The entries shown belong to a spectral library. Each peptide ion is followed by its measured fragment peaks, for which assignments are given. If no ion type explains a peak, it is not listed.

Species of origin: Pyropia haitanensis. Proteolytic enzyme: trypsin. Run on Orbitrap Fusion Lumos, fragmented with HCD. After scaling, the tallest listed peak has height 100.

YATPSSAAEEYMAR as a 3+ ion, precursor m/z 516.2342
136.076; 66 "imm(Y)"
175.119; 27 "y1"
201.087; 19 "AE internal"
207.115; 16 "a2"
235.107; 21 "b2"
246.157; 41 "y2"
270.635; 14 "y4^2"
377.198; 44 "y3"
540.263; 86 "y4"
589.266; 24 "b6-18"
669.310; 100 "y5"
731.333; 18 "b8-18"
798.346; 68 "y6"
869.384; 35 "y7"
1027.446; 15 "y9"
Confidence in the match: 0.99

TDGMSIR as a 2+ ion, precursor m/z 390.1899
86.096; 9 "imm(L/I)"
104.052; 4 "imm(M)"
158.092; 6 "y1-17"
173.128; 6 "SI-28 internal"
175.118; 28 "y1"
189.086; 24 "a2"
201.124; 5 "SI internal"
217.081; 16 "b2"
271.177; 6 "y2-17"
274.101; 10 "b3"
288.202; 8 "y2"
375.237; 28 "y3"
506.274; 13 "y4"
546.261; 6 "y5-17"
563.299; 100 "y5"
660.318; 9 "y6-18"
678.327; 37 "y6"
Confidence in the match: 0.99